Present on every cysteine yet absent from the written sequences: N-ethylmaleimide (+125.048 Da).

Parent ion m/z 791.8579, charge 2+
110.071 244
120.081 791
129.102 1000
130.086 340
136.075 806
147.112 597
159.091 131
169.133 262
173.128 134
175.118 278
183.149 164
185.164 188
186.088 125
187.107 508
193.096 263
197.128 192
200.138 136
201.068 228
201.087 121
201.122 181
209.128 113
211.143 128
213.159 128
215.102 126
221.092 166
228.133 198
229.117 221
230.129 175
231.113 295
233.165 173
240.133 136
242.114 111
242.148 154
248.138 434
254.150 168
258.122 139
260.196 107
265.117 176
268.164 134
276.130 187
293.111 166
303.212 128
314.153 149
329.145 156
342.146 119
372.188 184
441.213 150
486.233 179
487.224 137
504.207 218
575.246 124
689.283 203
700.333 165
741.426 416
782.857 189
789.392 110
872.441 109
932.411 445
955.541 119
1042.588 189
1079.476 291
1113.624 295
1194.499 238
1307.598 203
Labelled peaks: 147.112 = y1 +K, 504.207 = y3 +CE, 575.246 = y4 +A, 689.283 = y5 +N, 932.411 = y8 +GSV, 1079.476 = y9 +F, 1194.499 = y10 +D, 1307.598 = y11 +L, 276.130 = b2 +QF, 129.102 = y1-18, 130.086 = y1-17, 258.122 = b2-18, 372.188 = b3-17, 486.233 = b4-18, 487.224 = b4-17, 248.138 = a2, 782.857 = prec-18^2, 120.081 = imm F
Possible peptides:
1) QFLDFGSVNACEK (confidence 90%)
Modifications: only the fixed ones
Formula: C70H103N17O23S
Monoisotopic mass: 1581.7133 Da
Explained intensity: 40%
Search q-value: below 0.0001
Protein match: [Pyruvate dehydrogenase (acetyl-transferring)] kinase isozyme 1, mitochondrial (Pdk1, Q63065)
Neutral mass: 1581.701 Da
Order taken from the database: Q1-F2, G6-V8, C11-E12

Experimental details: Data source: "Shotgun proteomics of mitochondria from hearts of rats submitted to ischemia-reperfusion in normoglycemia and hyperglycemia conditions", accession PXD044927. Material from Rattus norvegicus was analysed. Proteins were digested with trypsin. Measurements were performed with Q Exactive HF as the instrument.